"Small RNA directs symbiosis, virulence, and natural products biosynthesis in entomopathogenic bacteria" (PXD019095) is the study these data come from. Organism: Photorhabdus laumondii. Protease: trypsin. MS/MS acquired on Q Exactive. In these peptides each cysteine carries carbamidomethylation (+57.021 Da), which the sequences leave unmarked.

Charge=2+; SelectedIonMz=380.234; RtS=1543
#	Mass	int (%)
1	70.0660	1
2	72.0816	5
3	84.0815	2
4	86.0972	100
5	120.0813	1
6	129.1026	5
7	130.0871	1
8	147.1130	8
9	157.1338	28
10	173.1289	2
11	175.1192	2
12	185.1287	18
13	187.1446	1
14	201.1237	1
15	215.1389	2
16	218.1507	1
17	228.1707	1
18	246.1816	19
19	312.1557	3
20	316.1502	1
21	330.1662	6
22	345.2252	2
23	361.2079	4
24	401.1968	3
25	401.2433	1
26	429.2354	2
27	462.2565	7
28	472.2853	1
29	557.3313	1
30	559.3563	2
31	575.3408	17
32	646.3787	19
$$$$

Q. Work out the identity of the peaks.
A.
86.10 imm L/I
157.13 a2
646.38 y6
246.18 y2
185.13 b2
575.34 y5
147.11 y1
462.26 y4
330.17 internal LTD
129.10 y1-18
72.08 imm V
361.21 y3
312.16 internal LTD-18
84.08 imm K-17
215.14 internal LT
429.24 internal LTDV
130.09 y1-17
557.33 y5-18
228.17 y2-18
187.14 internal LT-28
316.15 internal TDV

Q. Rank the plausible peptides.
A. LALTDVK, probability 0.99

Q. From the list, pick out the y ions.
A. y1, y2, y3, y4, y5 and y6.

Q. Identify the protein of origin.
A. Biopolymer transport protein ExbB (exbB, A0A6L9JJZ6), residues 151 to 157.